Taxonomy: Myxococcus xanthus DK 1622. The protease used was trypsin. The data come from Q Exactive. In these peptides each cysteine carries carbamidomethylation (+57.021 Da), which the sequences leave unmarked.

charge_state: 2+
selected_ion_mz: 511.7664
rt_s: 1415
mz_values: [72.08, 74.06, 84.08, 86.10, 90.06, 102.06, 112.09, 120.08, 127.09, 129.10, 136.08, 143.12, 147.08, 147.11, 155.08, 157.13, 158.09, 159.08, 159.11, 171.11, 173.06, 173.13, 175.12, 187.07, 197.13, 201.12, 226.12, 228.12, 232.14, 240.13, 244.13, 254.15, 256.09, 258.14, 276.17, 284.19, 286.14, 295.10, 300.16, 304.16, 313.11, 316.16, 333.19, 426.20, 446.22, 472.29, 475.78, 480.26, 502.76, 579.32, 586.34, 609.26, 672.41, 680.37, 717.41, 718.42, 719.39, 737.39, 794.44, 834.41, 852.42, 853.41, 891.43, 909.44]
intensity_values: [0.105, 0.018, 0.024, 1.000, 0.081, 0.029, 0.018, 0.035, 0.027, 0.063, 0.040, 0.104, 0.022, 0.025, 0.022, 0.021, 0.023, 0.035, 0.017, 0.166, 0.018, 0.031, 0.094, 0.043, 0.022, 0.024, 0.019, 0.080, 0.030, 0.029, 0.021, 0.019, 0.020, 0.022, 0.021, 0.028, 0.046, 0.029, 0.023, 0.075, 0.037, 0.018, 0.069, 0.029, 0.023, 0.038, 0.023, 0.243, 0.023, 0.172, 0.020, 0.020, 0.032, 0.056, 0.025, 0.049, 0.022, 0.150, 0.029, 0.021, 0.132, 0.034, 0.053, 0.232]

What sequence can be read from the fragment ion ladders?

With m/z 511.7664 and charge 2+, the precursor has a neutral mass of 1021.518 Da.

Series: y; read from: C-terminus; start: water plus a proton (19.018):
y1 175.12: +156.10 = R
y2 232.14: +57.02 = G
y3 333.19: +101.05 = T
y4 480.26: +147.07 = F
y5 579.32: +99.06 = V
y6 680.37: +101.05 = T
y7 737.39: +57.02 = G
y8 852.42: +115.03 = D
y9 909.44: +57.02 = G
Last y ion to MH+: 113.09 = L/I

b ions: N-terminus first, starting mass one proton (1.007):
b2 171.11: +170.10 = a gap, perhaps A + V, or G + L/I
b3 286.14: +115.03 = D

The matching sequence is LGDGTVFTGR, which has a calculated mass of 1021.519 Da. Telling L from I takes more than these masses.

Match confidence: confident, 99%
Labelled peaks: immonium V = 72.08; immonium T = 74.06; immonium L/I = 86.10; immonium R-NH3 = 112.09; immonium F = 120.08; a2 = 143.12; y1-NH3 = 158.09; internal GT = 159.08; b2 = 171.11; internal GD = 173.06; internal TV-CO = 173.13; y1 = 175.12; internal TV = 201.12; y2 = 232.14; a3 = 258.14; b3 = 286.14; y3-NH3 = 316.16; y3 = 333.19; b5-H2O = 426.20; y9-H2O++ = 446.22; y4 = 480.26; prec-H2O++ = 502.76; y5 = 579.32; y6 = 680.37; y7 = 737.39; y8-H2O = 834.41; y8 = 852.42; y9-H2O = 891.43; y9 = 909.44